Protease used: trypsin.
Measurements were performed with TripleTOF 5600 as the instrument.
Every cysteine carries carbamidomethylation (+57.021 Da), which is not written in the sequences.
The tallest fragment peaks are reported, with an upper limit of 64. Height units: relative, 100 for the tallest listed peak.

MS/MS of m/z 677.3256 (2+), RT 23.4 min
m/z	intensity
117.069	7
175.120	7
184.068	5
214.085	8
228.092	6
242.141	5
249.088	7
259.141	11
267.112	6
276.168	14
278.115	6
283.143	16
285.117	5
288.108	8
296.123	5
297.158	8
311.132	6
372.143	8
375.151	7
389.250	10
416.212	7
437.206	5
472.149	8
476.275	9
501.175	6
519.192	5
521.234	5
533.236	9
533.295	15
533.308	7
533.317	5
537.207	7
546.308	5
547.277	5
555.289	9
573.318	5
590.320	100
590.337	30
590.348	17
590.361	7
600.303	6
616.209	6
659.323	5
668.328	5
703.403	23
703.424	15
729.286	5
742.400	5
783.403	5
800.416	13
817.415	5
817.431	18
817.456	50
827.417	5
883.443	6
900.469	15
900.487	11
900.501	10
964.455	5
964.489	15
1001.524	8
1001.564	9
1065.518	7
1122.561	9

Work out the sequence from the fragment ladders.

Precursor m/z 677.3256 at 2+ works out to 1352.637 Da neutral mass.

We read the y series from the C-terminus, starting from water plus a proton (19.018):
y1 175.120: +156.102 = R
y2 276.168: +101.048 = T
y3 389.250: +113.082 = L/I
y4 476.275: +87.025 = S
y5 533.308: +57.033 = G
y6 590.320: +57.012 = G
y7 703.403: +113.083 = L/I
y8 817.456: +114.053 = N
y9 964.489: +147.033 = M(+15.99)
y10 1065.518: +101.029 = T
Last y ion to MH+: 288.13 = a gap that may be C(+57.02) + K (this step gives no order)

Sequence with mass gaps: (288.13 Da)TM(ox)NLGGSLTR. L = Leu or Ile.

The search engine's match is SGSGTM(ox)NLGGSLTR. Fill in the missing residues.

SGSG accounts for the 288.13 gap (calc. 288.107).
Whole peptide: calculated 1352.635 Da, measured 1352.637.

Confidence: almost certain
Assigned peaks: 175.120 y1; 276.168 y2; 389.250 y3; 476.275 y4; 533.308 y5; 590.320 y6; 703.403 y7; 817.456 y8; 964.489 y9; 1065.518 y10; 1122.561 y11; 537.207 b6; 259.141 y2-NH3; 800.416 y8-NH3; 900.487 y9-CH4SO; 214.085 b3-H2O; 519.192 b6-H2O; 668.328 parent-H2O++